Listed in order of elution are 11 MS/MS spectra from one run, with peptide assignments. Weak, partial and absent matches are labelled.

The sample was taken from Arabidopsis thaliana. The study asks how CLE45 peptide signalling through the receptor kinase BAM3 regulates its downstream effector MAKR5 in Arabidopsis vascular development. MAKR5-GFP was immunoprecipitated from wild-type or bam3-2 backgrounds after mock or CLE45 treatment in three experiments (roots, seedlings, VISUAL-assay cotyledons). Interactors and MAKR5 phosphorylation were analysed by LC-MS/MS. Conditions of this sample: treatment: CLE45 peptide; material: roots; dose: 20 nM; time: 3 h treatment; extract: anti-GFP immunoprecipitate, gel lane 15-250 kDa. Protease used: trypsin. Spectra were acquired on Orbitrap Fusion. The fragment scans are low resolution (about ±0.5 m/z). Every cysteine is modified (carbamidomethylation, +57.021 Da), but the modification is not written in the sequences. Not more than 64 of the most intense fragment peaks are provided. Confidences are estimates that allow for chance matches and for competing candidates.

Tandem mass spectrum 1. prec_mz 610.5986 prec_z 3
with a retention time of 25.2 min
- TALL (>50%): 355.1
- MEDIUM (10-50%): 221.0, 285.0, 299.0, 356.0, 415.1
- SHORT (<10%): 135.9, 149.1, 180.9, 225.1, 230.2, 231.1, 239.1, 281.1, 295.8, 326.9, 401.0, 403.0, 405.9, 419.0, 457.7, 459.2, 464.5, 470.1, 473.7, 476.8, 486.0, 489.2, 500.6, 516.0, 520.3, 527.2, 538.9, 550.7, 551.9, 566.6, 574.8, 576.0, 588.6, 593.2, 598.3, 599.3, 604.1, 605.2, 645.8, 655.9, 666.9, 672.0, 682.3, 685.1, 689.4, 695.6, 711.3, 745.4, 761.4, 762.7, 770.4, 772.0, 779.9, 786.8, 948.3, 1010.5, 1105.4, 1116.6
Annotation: no assignments
Best match: unidentified

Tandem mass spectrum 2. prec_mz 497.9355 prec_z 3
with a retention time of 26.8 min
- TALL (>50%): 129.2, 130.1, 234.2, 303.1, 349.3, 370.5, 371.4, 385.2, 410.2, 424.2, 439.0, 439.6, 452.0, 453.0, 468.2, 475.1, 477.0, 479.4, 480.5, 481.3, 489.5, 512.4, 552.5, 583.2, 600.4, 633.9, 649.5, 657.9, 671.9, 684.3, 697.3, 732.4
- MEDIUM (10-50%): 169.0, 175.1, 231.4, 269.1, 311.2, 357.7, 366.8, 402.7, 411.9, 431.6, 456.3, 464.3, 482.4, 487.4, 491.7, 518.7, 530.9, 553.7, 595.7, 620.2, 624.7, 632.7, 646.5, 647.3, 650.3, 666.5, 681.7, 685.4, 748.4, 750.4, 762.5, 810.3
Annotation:
| m/z | ion |
|---|---|
| 234.2 | y2 |
| 349.3 | y7^2+ |
| 552.5 | b5 |
| 600.4 | y6 |
| 633.9 | y12^2+ |
| 666.5 | b6 |
| 697.3 | y7 |
Best match: KPVNLNEPTGAHSK (0.80)

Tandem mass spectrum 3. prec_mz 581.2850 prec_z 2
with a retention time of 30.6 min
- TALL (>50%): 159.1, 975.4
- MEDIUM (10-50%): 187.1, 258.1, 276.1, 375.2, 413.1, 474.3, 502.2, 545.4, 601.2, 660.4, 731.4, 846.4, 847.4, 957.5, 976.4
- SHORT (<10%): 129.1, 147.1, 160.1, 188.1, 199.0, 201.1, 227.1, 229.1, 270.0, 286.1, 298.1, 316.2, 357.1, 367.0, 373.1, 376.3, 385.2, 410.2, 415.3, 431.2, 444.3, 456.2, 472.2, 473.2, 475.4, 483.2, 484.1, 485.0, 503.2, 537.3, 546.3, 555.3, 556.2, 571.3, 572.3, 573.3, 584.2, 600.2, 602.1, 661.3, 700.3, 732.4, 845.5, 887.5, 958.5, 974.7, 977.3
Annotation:
| m/z | ion |
|---|---|
| 129.1 | y1-H2O |
| 147.1 | y1 |
| 159.1 | a2 |
| 187.1 | b2 |
| 298.1 | b3-H2O |
| 316.2 | b3 |
| 375.2 | y3 |
| 376.3 | y3 iso1 |
| 413.1 | b4-H2O |
| 431.2 | b4 |
| 572.3 | p-H2O^2+ |
| 600.2 | y5-H2O |
| 601.2 | y5-NH3 |
| 602.1 | y5-NH3 iso1 |
| 731.4 | y6 |
| 732.4 | y6 iso1 |
| 846.4 | y7 |
| 847.4 | y7 iso1 |
| 957.5 | y8-H2O |
| 975.4 | y8 |
| 976.4 | y8 iso1 |
Best match: EGEDLDKIDK (0.85)

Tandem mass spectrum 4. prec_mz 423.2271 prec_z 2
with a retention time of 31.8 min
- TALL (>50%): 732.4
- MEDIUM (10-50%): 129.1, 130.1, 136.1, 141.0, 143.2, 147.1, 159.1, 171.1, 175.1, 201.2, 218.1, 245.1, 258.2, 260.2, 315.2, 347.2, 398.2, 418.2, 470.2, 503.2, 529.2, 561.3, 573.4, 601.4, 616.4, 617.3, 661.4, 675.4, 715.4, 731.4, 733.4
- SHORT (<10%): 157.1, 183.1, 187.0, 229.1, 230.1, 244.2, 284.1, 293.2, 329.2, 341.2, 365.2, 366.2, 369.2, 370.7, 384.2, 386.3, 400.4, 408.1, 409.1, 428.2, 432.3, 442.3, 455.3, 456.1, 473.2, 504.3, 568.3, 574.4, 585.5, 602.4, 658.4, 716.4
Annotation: no assignments
Best match: no peptide assigned

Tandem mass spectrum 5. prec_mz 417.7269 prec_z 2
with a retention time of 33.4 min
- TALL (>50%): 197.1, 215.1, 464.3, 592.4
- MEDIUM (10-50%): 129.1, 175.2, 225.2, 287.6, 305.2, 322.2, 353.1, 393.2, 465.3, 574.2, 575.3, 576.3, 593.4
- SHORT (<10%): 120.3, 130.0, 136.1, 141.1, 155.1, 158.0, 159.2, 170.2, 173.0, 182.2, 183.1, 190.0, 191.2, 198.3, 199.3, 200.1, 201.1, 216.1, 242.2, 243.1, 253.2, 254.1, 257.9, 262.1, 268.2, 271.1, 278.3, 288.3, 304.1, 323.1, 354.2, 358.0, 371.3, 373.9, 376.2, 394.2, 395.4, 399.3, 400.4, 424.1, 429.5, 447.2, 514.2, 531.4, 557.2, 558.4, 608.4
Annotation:
| m/z | ion |
|---|---|
| 175.2 | y1 |
| 215.1 | a2 |
| 225.2 | b2-H2O |
| 304.1 | y2-H2O |
| 305.2 | y2-NH3 |
| 322.2 | y2 |
| 353.1 | b3-H2O or y6^2+ |
| 376.2 | y3-NH3 |
| 393.2 | y3 |
| 394.2 | y3 iso1 |
| 447.2 | y4-NH3 |
| 464.3 | y4 |
| 465.3 | y4 iso1 |
| 592.4 | y5 |
| 593.4 | y5 iso1 |
Best match: EIQAAFR (0.95)

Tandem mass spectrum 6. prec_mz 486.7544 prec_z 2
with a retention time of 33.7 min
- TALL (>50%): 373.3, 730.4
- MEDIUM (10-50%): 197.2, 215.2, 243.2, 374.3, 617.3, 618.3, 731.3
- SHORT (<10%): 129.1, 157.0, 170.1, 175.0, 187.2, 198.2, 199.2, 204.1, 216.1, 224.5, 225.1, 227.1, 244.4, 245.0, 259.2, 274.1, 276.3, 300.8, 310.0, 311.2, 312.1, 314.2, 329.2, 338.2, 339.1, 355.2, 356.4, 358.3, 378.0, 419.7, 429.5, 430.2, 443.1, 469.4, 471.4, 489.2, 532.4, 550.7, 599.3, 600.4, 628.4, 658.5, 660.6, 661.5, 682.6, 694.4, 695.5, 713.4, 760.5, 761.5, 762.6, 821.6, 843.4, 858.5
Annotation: no assignments
Best match: no confident match

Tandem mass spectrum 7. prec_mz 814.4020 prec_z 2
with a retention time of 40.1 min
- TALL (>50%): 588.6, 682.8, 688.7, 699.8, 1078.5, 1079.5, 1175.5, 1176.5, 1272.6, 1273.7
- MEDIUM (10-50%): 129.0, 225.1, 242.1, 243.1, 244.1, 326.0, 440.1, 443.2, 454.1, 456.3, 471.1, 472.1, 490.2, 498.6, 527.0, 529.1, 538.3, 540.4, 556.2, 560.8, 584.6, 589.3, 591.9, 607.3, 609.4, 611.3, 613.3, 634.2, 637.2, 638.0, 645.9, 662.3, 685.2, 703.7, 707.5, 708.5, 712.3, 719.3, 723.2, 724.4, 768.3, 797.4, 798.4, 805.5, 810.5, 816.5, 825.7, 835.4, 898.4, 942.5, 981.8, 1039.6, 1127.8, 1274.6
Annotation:
| m/z | ion |
|---|---|
| 129.0 | y1-H2O |
| 225.1 | b2-NH3 |
| 242.1 | b2 |
| 588.6 | y10^2+ |
| 611.3 | y5 |
| 724.4 | y6 |
| 805.5 | p-H2O^2+ |
| 1078.5 | y9 |
| 1175.5 | y10 |
| 1272.6 | y11 |
| 1273.7 | y11 iso1 |
Best match: IQNPPPEQIFDDSK (0.90)

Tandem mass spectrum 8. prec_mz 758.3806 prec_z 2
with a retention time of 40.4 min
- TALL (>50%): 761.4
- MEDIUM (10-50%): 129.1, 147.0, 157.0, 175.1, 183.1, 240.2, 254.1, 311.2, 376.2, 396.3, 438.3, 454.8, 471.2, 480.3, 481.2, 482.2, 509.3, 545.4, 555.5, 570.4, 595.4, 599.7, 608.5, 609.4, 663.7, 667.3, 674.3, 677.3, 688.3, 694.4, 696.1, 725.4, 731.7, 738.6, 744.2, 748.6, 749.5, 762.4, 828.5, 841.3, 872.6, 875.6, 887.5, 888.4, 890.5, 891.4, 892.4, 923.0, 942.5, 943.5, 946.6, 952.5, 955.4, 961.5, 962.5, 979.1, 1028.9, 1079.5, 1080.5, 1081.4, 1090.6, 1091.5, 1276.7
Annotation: no assignments
Best match: no confident match

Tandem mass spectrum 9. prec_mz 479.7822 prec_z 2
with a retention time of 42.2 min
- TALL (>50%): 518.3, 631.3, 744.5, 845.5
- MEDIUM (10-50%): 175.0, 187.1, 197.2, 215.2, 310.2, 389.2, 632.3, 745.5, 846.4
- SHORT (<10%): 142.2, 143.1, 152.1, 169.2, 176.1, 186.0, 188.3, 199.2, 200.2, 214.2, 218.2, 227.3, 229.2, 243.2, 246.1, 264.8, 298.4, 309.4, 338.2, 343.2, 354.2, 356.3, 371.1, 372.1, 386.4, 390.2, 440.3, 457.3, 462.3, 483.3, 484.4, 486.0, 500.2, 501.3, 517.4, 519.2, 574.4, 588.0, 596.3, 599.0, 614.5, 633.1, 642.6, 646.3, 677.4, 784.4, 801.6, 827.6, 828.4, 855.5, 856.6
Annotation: no assignments
Best match: no reliable match

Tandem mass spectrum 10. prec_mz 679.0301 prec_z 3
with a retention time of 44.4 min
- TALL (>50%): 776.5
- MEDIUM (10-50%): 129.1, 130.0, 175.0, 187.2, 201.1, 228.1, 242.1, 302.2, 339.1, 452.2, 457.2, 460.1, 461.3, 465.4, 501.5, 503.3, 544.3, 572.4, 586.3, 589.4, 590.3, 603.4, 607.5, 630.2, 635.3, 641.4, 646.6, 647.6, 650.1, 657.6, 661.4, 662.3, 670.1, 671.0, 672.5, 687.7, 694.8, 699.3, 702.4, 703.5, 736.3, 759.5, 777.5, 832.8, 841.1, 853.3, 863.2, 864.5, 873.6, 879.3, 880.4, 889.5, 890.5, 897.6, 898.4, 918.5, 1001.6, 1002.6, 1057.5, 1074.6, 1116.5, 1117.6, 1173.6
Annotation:
| m/z | ion |
|---|---|
| 175.0 | y1 |
| 242.1 | b2 |
| 460.1 | y4 |
| 589.4 | y5 |
| 603.4 | b10^2+ |
| 641.4 | y16^3+ |
| 694.8 | y12^2+ |
| 702.4 | y6 |
| 776.5 | y13^2+ |
| 832.8 | y14^2+ |
| 864.5 | b15-H2O^2+ |
| 873.6 | b15^2+ |
| 897.6 | y15^2+ |
| 1074.6 | y9 |
| 1173.6 | y10 |
Best match: LKELYSQVEDKIEGIDR (0.98)

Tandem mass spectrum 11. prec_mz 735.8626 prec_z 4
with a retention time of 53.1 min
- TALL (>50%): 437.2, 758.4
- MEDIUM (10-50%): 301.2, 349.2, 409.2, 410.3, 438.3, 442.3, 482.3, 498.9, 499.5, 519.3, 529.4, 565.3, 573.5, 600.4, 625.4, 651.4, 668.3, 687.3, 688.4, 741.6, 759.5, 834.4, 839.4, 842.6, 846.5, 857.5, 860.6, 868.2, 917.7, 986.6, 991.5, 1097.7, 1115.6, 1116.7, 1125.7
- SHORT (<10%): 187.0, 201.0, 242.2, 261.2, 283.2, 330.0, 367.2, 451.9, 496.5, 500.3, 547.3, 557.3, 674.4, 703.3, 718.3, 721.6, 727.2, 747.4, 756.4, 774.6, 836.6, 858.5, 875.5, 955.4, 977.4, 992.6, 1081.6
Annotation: no assignments
Best match: no peptide assigned